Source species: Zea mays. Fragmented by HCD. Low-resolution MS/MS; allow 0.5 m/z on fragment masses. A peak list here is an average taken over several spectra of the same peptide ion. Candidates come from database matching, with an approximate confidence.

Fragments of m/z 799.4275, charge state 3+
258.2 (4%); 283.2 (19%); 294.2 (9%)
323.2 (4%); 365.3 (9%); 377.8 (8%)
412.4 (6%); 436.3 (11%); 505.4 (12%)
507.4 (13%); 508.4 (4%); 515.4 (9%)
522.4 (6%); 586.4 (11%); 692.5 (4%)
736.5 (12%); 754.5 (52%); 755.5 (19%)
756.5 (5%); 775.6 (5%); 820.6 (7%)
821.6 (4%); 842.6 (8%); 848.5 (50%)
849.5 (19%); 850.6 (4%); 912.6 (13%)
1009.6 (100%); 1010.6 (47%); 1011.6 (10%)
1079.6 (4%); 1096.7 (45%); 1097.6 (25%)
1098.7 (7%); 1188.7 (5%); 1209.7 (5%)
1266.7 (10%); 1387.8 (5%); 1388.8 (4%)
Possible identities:
1) GVHAAALDLPGQGLSPASPAATAPAR (very high)
Modified residues: none; Backbone bonds with an ion: 13 of 25
Fragment assignments: 515.4 (y5), 258.2 (y5^2+), 586.4 (y6 +A), 754.5 (y8 +PA), 377.8 (y8^2+), 912.6 (y10 +AS), 1009.6 (y11 +P), 505.4 (y11^2+), 1096.7 (y12 +S), 1209.7 (y13 +L), 1266.7 (y14 +G), 294.2 (b3 +GVH), 365.3 (b4 +A), 436.3 (b5 +A), 507.4 (b6 +A), 848.5 (b9 +LDL), 1387.8 (b15), 736.5 (y8-18), 1079.6 (y12-17), 820.6 (a9), 508.4 (b6 M+1), 755.5 (y8 M+1), 849.5 (b9 M+1), 1010.6 (y11 M+1), 1097.6 (y12 M+1), 1388.8 (b15 M+1)